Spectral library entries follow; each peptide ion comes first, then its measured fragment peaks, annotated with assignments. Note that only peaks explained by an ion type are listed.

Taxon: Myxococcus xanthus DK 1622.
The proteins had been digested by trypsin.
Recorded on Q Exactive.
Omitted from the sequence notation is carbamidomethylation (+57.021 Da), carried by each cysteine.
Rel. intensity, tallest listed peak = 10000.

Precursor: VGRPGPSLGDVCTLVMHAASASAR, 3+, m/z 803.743
    1639.83:2513 [b16]
    1409.73:1656 [b14]
    1296.62:1095 [b13]
    1214.61:1236 [y12]
    1113.57:1271 [y11]
    1035.55:1646 [b11]
    1000.50:4891 [y10]
    936.49:4423 [b10]
    924.46:1265 [b18²⁺]
    901.43:8934 [y9]
    888.94:1286 [b17²⁺]
    770.39:10000 [y8]
    754.89:1148 [b15²⁺]
    705.37:3284 [b14²⁺]
    696.35:1511 [b14-H2O²⁺]
    648.82:2092 [b13²⁺]
    639.82:2911 [b13-H2O²⁺]
    633.33:9834 [y7]
    598.29:1279 [b12²⁺]
    562.30:5807 [y6]
    518.29:1707 [b11²⁺]
    500.75:1033 [y10²⁺]
    491.26:1664 [y5]
    468.75:1818 [b10²⁺]
    451.22:2481 [y9²⁺]
    385.70:4446 [y8²⁺]
    313.20:2736 [b3]
    269.10:1059 [internal MH]
    258.14:1050 [internal SLG]
    215.14:1057 [internal TL]
    215.10:1624 [internal DV]
    201.12:1081 [internal SL]
    175.12:3207 [y1]
Reliability: very strong

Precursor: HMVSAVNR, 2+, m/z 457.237
    776.41:3035 [y7]
    645.37:4783 [y6]
    546.30:1783 [y5]
    526.25:100 [b5]
    459.27:247 [y4]
    368.18:276 [b3]
    350.16:1100 [b3-H2O]
    269.11:3665 [b2]
    258.14:250 [internal VSA]
    241.11:1190 [a2]
    240.13:466 [internal VSA-H2O]
    175.12:1327 [y1]
    158.09:303 [y1-NH3]
    112.09:354 [immonium R-NH3]
    110.07:10000 [immonium H]
    104.05:236 [immonium M]
    72.08:612 [immonium V]
Reliability: very strong

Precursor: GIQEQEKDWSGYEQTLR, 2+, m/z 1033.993
    1768.81:2155 [y14]
    1639.79:2634 [y13]
    1511.70:5465 [y12]
    1382.66:7003 [y11]
    1254.57:10000 [y10]
    1201.53:752 [b10]
    1139.54:7894 [y9]
    1114.52:851 [b9]
    1025.48:4129 [precursor-NH3²⁺]
    1024.98:929 [precursor-H2O²⁺]
    953.47:7263 [y8]
    948.94:3492 [y15²⁺]
    940.43:2384 [y15-NH3²⁺]
    939.94:694 [y15-H2O²⁺]
    928.44:3758 [b8]
    910.42:667 [b8-H2O]
    885.41:1001 [y14²⁺ 13C]
    884.91:799 [y14²⁺]
    875.91:722 [y14-H2O²⁺]
    866.44:4101 [y7]
    811.88:605 [y13-NH3²⁺]
    811.39:953 [y13-H2O²⁺]
    809.41:776 [y6]
    685.31:2376 [b6]
    646.35:2110 [y5]
    539.25:721 [b5-NH3]
    517.31:2214 [y4]
    428.21:2098 [b4]
    389.25:729 [y3]
    299.17:4140 [b3]
    288.20:567 [y2]
    258.11:4424 [internal QE]
    240.10:647 [internal QE-H2O]
    175.12:3454 [y1]
    171.11:1922 [b2]
    143.12:1185 [a2]
Reliability: very strong

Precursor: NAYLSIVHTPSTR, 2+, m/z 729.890
    1273.70:1460 [y11]
    1110.62:4556 [y10]
    1092.61:826 [y10-H2O]
    999.53:718 [b9]
    997.54:7192 [y9]
    910.51:2307 [y8]
    898.48:393 [b8]
    797.43:5640 [y7]
    720.88:1274 [precursor-H2O²⁺]
    698.36:5317 [y6]
    644.34:657 [b6-H2O]
    637.35:1177 [y11²⁺]
    628.34:376 [y11-H2O²⁺]
    561.30:2915 [y5]
    555.81:858 [y10²⁺]
    549.27:1115 [b5]
    546.81:1860 [y10-H2O²⁺]
    531.25:1676 [b5-H2O]
    499.27:1070 [y9²⁺]
    462.24:1097 [b4]
    460.25:3733 [y4]
    349.15:8525 [b3]
    346.18:390 [y3-NH3]
    321.16:1141 [a3]
    277.15:619 [internal YL]
    249.16:747 [internal YL-CO]
    201.12:646 [internal LS]
    186.09:5552 [b2]
    175.12:2327 [y1]
    158.09:3364 [a2]
    136.08:10000 [immonium Y]
    110.07:1332 [immonium H]
Reliability: very strong